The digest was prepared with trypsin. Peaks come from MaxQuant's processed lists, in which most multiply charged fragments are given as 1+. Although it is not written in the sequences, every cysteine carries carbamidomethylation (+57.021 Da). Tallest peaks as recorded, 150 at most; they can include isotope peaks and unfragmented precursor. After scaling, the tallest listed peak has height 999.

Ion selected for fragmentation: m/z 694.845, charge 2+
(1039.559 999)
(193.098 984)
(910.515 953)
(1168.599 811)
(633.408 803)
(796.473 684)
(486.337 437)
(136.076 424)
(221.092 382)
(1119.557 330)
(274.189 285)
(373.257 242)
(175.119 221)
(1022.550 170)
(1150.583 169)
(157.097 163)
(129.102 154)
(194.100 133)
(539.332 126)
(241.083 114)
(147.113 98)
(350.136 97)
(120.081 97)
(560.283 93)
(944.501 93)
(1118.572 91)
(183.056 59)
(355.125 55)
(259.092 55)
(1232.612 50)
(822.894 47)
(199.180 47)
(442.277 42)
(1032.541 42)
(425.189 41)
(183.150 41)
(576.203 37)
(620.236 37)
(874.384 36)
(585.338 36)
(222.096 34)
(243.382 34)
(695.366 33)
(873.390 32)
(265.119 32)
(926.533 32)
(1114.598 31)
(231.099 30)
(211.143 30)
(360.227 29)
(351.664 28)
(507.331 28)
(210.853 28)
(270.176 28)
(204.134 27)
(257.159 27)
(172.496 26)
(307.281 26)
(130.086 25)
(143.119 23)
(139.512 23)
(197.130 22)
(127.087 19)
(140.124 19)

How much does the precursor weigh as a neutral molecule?
It is 1387.675 Da, since (m/z − 1.00728) × 2 gives that value.

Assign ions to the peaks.
y1 +R	175.12
y2 +V	274.19
y3 +V	373.26
y4 +L	486.34
y5 +F	633.41
y6 +Y	796.47
y7 +N	910.52
y8 +E	1039.56
y9 +E	1168.60
b2 +GY	221.09
b3 +E	350.14
y2-NH3	257.16
y9-H2O	1150.58
a2	193.10
internal EE-CO	231.10
internal EE-H2O	241.08
internal EE	259.09
internal FLV	360.23
F immonium	120.08
Y immonium	136.08
a2+i	194.10
b2+i	222.10

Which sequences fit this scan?
GYEENYFLVVR
Match confidence: 99%

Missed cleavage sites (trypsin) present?
No, none.

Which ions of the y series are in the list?
y1, y2, y3, y4, y5, y6, y7, y8 and y9.